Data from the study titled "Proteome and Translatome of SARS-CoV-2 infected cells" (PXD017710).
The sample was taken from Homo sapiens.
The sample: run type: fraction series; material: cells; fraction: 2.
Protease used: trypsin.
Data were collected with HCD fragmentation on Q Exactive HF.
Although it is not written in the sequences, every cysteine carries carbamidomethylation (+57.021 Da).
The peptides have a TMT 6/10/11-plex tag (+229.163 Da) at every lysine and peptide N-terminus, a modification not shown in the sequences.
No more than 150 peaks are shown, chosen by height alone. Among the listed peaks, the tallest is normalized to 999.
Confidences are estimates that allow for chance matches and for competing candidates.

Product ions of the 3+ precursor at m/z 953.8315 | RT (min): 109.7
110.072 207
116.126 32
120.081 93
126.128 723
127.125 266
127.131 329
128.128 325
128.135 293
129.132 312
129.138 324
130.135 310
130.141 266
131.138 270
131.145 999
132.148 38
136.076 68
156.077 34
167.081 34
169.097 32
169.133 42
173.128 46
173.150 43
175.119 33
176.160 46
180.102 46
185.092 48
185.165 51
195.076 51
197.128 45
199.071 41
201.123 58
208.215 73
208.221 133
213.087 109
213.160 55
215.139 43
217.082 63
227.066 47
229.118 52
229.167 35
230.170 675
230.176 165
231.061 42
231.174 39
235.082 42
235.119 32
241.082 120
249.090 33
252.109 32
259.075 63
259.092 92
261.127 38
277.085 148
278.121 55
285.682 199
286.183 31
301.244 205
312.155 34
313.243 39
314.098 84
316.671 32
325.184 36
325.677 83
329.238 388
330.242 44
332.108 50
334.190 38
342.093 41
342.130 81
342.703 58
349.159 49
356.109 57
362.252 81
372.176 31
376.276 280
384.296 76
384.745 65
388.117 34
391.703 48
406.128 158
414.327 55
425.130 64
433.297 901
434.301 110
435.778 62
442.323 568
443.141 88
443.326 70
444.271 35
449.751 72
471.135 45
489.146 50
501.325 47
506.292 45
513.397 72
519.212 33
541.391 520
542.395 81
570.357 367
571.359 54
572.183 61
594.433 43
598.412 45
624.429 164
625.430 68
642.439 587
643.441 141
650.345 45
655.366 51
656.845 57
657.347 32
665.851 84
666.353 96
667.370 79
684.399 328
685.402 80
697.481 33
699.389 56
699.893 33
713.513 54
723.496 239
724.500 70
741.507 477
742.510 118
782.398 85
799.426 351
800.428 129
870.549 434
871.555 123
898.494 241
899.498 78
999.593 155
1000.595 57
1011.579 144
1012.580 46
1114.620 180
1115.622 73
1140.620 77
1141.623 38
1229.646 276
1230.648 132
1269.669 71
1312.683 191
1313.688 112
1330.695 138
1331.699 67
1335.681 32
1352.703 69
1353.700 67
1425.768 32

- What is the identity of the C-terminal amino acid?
  Lysine, i.e. K.

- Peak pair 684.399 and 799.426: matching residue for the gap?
  gap=115.027; residue=aspartate (D); residue mass=115.027

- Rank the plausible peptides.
  VLVTVEEDDTIM[+15.9949]EELVDNHGK (very high)

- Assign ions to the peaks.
  imm(H) (110.07), reporter (126.13), reporter (127.13), reporter (127.13), reporter (128.13), reporter (128.14), reporter (129.13), reporter (129.14), reporter (130.14), reporter (130.14), reporter (131.14), reporter (131.15), reporter 13C (132.15), int VT-CO (173.13), int LV-CO (185.17), int TI-H2O (197.13), int DT-H2O (199.07), int VT (201.12), int LV (213.16), int TI (215.14), int DT (217.08), int VE (229.12), whole tag (230.17), int DD (231.06), whole tag 13C (231.17), int EE-H2O (241.08), int M[+15.9949]E-CO (249.09), int NH (252.11), int M[+15.9949]E-H2O (259.08), int EE (259.09), int IM[+15.9949] (261.13), int M[+15.9949]E (277.09), y3++ (285.68), y3++ 13C (286.18), a1 (301.24), int DDT-H2O (314.10), b1 (329.24), b1 13C (330.24), int DDT (332.11), y4-NH3++ (334.19), y4++ (342.70), int EEL (372.18), y1 (376.28), int M[+15.9949]EE-H2O (388.12), y5-NH3++ (391.70), int M[+15.9949]EE (406.13), a2 (414.33), y2 (433.30), y2 13C (434.30), b2 (442.32), b2 13C (443.33), y6++ (449.75), int EEDD (489.15), y7++ (506.29), a3 (513.40), int IM[+15.9949]EE (519.21), b3 (541.39), b3 13C (542.40), y3 (570.36), y3 13C (571.36), b4-H2O (624.43), b4-H2O 13C (625.43), b4 (642.44), b4 13C (643.44), y4-NH3 (667.37), y4 (684.40), y4 13C (685.40), a5 (713.51), b5-H2O (723.50), b5-H2O 13C (724.50), b5 (741.51), b5 13C (742.51), y5-NH3 (782.40), y5 (799.43), y5 13C (800.43), b6 (870.55), b6 13C (871.56), y6 (898.49), y6 13C (899.50), b7 (999.59), b7 13C (1000.60), y7 (1011.58), y7 13C (1012.58), b8 (1114.62), b8 13C (1115.62), y8 (1140.62), y8 13C (1141.62), b9 (1229.65), b9 13C (1230.65), y9 (1269.67), b10-H2O (1312.68), b10-H2O 13C (1313.69), b10 (1330.70), b10 13C (1331.70), y10-CH4SO (1352.70), y10-CH4SO 13C (1353.70), b11-H2O (1425.77)

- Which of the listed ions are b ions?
  b1, b2, b3, b4, b5, b6, b7, b8, b9 and b10.

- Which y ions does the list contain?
  y1, y2, y3, y4, y5, y6, y7, y8 and y9.

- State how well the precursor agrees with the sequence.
  The calculated m/z is 953.8281, so the error is +3.6 ppm.